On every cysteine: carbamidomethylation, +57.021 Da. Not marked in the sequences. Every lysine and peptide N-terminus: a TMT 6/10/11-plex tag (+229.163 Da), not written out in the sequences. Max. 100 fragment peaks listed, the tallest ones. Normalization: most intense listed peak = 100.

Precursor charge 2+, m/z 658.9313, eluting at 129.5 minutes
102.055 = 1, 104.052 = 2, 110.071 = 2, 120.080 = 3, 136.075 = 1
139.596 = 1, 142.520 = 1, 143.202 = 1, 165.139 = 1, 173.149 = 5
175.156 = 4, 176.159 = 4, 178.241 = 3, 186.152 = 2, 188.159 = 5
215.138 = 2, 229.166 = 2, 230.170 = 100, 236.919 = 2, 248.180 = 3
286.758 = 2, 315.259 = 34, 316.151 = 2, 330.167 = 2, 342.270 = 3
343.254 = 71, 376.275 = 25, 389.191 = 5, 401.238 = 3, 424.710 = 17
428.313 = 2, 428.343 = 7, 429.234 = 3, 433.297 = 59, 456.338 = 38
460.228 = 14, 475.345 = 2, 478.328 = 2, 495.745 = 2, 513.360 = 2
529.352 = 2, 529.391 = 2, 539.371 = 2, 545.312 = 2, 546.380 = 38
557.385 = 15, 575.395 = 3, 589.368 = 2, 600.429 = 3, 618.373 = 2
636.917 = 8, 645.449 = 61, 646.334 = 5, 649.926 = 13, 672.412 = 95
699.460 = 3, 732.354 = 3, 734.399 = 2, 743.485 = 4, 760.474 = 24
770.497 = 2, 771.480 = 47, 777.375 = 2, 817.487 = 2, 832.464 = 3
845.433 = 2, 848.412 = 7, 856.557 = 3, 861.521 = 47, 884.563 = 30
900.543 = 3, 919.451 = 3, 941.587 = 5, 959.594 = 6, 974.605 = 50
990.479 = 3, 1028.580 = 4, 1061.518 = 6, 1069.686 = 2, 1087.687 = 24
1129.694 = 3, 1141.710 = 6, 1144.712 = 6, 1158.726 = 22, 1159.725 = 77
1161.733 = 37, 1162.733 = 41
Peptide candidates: {"LLTDVIGK": 0.99}
Modified residues: only the fixed ones | Formula: C55[13C]8H111N11[15N]2O16 | Calculated monoisotopic mass: 1315.8481 Da | Precursor mass error: -0.0 ppm | Backbone bonds with an ion: 7 of 7 | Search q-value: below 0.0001 | Source protein: 2-amino-3-carboxymuconate-6-semialdehyde decarboxylase (ACMSD, A0ABI7Y5Y0) | Location: 276-283 | Protein's organism: Felis catus | Precursor neutral mass: 1315.848 Da
Fragment matches:
- 215.138: internal LT
- 230.170: cleaved tag
- 315.259: a1
- 316.151: internal TDV
- 330.167: internal LTD
- 343.254: b1
- 376.275: y1
- 428.343: a2
- 429.234: internal LTDV
- 433.297: y2
- 456.338: b2
- 529.352: y3-NH3
- 529.391: a3
- 539.371: b3-H2O
- 546.380: y3
- 557.385: b3
- 645.449: y4
- 649.926: prec-H2O^2
- 672.412: b4
- 743.485: a5
- 760.474: y5
- 771.480: b5
- 861.521: y6
- 884.563: b6
- 941.587: b7
- 974.605: y7

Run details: Sample: Felis catus. Sample conditions: material: kidney cortex. For digestion, trypsin was used. Measured on Orbitrap Fusion Lumos.